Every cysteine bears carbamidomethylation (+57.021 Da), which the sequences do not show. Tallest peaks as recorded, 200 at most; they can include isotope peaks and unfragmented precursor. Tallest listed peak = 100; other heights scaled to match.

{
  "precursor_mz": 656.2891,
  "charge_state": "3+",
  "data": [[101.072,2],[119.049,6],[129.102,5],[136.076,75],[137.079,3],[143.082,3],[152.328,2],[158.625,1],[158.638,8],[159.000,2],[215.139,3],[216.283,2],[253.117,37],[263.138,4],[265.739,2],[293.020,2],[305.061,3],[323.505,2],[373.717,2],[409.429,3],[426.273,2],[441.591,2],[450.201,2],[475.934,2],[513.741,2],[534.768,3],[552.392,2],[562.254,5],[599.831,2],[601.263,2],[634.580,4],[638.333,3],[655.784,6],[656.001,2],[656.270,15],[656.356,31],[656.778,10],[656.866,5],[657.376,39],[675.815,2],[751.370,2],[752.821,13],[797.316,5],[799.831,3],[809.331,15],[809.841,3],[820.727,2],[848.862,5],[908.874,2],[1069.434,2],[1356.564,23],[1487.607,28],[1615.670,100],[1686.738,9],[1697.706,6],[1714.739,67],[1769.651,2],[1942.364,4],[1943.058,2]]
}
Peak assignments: {"101.072": "Imm-Q", "136.076": "Imm-Y", "137.079": "Imm-Y iso1", "253.117": "y2", "263.138": "internal VY", "450.201": "b5", "797.316": "b8", "799.831": "b15-NH3 2+", "848.862": "b16-H2O 2+", "1356.564": "b13", "1487.607": "b14", "1615.670": "b15", "1686.738": "a16", "1697.706": "b16-NH3", "1714.739": "b16"}
First choice: GPGTHMSEPPHNNMQVYA
Assignment confidence: 90%
PTMs: none
Bond coverage: 6 of 17
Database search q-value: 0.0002
Protein: Neurogenic locus notch homolog protein 2 (NOTCH2, Q04721)
Organism: Homo sapiens
Order not fixed by the main ion series: G1-H5, M6-E8, P9-N13, Y17-A18

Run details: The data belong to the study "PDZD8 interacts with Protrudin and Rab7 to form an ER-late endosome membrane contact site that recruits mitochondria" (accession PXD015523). Taxonomy: Homo sapiens. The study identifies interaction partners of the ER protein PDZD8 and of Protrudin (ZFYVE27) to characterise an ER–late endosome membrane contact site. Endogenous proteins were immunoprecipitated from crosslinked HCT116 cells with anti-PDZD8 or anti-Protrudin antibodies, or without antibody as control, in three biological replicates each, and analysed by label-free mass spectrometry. Recorded for this sample: strain: HCT116; material: cells; treatment: DSP crosslinking; extract: immunoprecipitation, on-bead tryptic digest. Protease for the digest: trypsin. Instrument: Q Exactive Plus. These are deconvoluted peaks, so an ion of higher charge, the precursor included, can appear at its 1+ m/z.